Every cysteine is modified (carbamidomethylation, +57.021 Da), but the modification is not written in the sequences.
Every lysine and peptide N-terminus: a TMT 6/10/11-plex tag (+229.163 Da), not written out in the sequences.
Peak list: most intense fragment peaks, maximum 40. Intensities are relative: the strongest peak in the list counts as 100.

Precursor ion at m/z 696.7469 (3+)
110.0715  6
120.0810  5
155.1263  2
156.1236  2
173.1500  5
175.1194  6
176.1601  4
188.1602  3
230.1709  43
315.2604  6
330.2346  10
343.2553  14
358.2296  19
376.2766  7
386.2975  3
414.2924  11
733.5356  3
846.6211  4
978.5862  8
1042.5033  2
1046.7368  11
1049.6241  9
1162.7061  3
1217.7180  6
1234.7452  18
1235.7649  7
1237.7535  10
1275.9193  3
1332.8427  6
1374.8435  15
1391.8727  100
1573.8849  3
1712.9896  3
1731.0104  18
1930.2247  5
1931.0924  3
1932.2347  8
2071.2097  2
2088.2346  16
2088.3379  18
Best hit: QPGNETADTVLKK
How sure: 90%
Mods: only the fixed ones
Formula: C83[13C]12H161N20[15N]3O28
Theoretical neutral mass: 2087.2195 Da
Share of listed intensity explained: 31%
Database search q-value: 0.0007
Protein match: Prefoldin subunit 3 (VBP1, P61758)
Position in protein: 40-52
Neutral mass: 2087.219 Da
Order not fixed by the main ion series: P2-D8, T9-V10
Fragment matches:
* 230.1709 = cleaved tag
* 358.2296 = b1
* 1731.0104 = y12
* 2088.2346 = parent
* 1046.7368 = y5
* 330.2346 = a1
* 376.2766 = y1
* 846.6211 = y3
* 733.5356 = y2
* 1042.5033 = b8

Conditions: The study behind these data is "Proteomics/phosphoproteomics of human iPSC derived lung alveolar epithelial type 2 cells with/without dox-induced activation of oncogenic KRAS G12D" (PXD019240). Material from Homo sapiens was analysed. The sample: strain: iPSC line with NKX2-1 GFP and SFTPC tdTomato reporters; material: iPSC-derived alveolar epithelial type 2 cells; genotype: doxycycline-inducible KRAS G12D in AAVS1; extract: whole proteome; tmt mix: doxycycline vs vehicle. Digest: trypsin. Which instrument? Q Exactive HF-X. Note that fragments of known charge are reported as if singly charged.